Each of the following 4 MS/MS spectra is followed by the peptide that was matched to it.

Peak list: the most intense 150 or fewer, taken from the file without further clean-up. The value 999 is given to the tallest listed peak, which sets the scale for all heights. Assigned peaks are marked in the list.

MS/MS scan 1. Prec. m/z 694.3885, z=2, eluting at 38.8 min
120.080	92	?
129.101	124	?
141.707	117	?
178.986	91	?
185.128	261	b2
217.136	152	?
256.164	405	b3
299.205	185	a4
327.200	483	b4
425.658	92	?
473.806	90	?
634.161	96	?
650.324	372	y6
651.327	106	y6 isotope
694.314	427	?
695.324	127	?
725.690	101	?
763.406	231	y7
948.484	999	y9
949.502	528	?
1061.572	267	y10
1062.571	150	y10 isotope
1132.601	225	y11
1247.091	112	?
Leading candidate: LAAAIGQIGSRPAY [highly likely, 90%]
Formula: C62H102N18O18 | Intensity explained: 63% | Bond coverage: 6 of 13 | Specificity: one end was not made by the enzyme | Order not fixed by the main ion series: L1-A2, G6-Q7, G9-Y14

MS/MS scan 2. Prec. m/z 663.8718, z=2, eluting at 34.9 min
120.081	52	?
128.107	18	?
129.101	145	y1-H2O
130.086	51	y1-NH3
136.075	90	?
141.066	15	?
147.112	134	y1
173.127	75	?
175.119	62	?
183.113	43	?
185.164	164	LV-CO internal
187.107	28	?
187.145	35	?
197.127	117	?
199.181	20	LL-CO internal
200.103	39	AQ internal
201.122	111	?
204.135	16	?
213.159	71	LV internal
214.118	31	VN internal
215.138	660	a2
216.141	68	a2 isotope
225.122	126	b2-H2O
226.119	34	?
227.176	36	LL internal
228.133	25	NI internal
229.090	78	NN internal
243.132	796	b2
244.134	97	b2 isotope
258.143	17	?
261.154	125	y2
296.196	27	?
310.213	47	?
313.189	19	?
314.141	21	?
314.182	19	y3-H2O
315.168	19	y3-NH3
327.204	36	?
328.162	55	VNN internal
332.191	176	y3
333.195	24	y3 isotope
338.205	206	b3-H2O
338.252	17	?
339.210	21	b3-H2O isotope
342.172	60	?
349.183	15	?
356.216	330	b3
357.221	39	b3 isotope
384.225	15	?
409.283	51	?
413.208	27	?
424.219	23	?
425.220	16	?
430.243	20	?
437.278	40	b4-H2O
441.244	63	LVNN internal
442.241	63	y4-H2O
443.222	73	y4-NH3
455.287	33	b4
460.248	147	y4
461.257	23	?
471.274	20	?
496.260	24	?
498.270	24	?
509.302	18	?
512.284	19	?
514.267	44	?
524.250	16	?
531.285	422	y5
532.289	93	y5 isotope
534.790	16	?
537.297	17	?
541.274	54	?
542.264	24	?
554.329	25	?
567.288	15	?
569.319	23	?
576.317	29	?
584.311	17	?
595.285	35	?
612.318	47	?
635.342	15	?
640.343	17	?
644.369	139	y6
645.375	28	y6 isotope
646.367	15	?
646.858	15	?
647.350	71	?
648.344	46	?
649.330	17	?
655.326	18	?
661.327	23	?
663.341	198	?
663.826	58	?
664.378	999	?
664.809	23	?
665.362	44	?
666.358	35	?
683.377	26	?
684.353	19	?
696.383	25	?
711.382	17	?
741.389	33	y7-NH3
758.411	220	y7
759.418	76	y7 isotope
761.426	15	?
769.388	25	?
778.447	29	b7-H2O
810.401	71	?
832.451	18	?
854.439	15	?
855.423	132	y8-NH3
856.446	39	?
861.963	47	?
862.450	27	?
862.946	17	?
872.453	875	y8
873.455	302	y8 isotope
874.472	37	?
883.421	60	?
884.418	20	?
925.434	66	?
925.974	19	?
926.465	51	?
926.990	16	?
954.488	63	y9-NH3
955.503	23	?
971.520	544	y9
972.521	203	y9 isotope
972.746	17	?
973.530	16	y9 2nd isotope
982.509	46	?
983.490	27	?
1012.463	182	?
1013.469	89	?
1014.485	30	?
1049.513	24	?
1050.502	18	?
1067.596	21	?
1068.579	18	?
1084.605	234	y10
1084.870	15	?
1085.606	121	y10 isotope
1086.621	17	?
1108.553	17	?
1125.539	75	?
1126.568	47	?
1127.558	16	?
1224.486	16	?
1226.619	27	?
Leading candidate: ELLVNNIAQANK [almost certain, 99%]
Formula: C57H99N17O19 | Intensity explained: 62% | Bond coverage: 10 of 11 | Specificity: one end was not made by the enzyme | Order not fixed by the main ion series: E1-L2

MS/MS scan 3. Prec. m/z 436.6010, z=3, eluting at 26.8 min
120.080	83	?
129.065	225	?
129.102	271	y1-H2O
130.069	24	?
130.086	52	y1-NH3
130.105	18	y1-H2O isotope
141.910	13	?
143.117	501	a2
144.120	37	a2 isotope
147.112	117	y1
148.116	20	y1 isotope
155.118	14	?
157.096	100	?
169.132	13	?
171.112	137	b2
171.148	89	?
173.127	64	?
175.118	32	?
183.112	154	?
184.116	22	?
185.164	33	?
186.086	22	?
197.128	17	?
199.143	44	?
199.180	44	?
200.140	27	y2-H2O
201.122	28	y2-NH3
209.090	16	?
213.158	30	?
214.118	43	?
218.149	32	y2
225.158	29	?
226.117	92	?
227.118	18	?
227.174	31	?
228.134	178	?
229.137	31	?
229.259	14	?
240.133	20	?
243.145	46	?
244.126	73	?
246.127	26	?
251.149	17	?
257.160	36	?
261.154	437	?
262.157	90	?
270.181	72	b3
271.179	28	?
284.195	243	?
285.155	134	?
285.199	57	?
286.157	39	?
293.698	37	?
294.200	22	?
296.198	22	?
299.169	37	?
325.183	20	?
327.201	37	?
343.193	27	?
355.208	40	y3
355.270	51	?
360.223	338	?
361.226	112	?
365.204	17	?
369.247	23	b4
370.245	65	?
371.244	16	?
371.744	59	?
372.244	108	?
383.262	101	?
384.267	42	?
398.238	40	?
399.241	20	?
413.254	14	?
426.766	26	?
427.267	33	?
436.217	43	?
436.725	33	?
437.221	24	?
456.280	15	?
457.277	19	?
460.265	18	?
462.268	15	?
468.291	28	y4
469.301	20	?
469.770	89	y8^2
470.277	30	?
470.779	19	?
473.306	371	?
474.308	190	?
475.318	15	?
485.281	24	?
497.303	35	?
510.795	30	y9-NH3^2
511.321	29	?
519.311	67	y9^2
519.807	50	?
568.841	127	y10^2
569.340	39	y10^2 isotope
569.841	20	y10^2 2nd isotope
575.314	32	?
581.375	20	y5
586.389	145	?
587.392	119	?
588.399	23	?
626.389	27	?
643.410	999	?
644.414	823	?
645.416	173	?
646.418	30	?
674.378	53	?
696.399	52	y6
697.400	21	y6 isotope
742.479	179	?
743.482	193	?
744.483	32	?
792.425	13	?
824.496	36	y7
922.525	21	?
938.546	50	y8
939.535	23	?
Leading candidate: GIVVNKDILHAK with an M+1 precursor [almost certain, 99%]
Formula: C59H103N17O16 | Intensity explained: 20% | Bond coverage: 10 of 11 | Order not fixed by the main ion series: G1-I2

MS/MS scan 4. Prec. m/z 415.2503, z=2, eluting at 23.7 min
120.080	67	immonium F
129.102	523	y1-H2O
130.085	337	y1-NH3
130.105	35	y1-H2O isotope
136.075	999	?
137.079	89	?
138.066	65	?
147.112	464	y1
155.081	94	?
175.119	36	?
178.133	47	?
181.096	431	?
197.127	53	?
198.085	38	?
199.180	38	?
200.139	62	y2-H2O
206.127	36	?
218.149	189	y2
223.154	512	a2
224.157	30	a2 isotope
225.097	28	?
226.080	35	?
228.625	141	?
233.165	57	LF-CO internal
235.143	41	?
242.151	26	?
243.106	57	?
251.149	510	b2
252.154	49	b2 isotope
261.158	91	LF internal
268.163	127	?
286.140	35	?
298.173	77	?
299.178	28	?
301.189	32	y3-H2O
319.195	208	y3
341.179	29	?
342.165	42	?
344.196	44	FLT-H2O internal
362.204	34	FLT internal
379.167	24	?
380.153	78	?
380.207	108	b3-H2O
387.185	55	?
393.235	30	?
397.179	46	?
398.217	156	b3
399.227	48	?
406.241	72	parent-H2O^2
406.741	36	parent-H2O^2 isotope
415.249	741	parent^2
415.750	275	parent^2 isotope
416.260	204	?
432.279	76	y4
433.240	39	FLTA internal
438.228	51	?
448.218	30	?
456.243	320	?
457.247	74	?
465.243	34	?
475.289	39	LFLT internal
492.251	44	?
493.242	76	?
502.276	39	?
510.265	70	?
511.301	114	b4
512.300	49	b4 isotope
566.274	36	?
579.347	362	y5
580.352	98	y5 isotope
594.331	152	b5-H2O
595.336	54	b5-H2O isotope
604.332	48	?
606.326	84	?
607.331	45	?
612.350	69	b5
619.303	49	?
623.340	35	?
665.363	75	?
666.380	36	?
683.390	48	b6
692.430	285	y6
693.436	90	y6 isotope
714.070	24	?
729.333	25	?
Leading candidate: HLFLTAK [almost certain, 99%]
Formula: C40H64N10O9 | Intensity explained: 59% | Bond coverage: 6 of 6 | Order not fixed by the main ion series: none

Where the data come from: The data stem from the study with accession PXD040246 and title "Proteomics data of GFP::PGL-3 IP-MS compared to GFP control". The sample was taken from Caenorhabditis elegans. Sample details: material: embryos; treatment: heat stress (26 °C); extract: GFP-Trap immunoprecipitation. Peptides were produced with trypsin as the protease. The mass spectrometer used was Orbitrap Exploris 480, with HCD as the fragmentation method.